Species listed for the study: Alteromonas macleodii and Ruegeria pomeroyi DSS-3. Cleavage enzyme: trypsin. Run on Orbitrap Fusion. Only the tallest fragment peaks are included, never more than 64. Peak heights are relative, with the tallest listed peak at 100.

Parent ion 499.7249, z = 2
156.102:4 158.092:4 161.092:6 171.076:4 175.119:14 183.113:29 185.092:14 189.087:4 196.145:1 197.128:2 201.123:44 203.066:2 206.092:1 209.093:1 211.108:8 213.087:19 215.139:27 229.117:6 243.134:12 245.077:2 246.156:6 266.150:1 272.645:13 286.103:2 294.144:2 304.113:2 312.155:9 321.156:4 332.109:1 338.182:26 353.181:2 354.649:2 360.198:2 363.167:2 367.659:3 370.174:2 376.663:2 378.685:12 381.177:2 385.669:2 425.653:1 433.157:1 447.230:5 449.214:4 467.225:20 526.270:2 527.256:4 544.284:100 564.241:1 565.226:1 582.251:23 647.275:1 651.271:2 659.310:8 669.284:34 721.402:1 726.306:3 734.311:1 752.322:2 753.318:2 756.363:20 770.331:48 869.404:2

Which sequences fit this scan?
- EVTSDEYR, 99%

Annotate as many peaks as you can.
y1-NH3 158.092; int. TS-CO 161.092; int. TS-H2O 171.076; y1 175.119; int. TS 189.087; a2 201.123; int. SD 203.066; b2-H2O 211.108; b2 229.117; int. DE 245.077; int. TSD-H2O 286.103; int. TSD 304.113; b3-H2O 312.155; y2-NH3 321.156; int. SDE 332.109; y2 338.182; y6-H2O²⁺ 376.663; y6²⁺ 385.669; int. TSDE 433.157; y3-H2O 449.214; y3 467.225; y4-H2O 564.241; y4-NH3 565.226; y4 582.251; y5-H2O 651.271; y5 669.284; y6-H2O 752.322; y6 770.331; y7 869.404
Another precursor seems to contribute: IEPDPSNAR/2 at m/z 499.75, with b2 243.134; y2 246.156; y3 360.198; y4 447.230; y5 544.284; y6 659.310; y7 756.363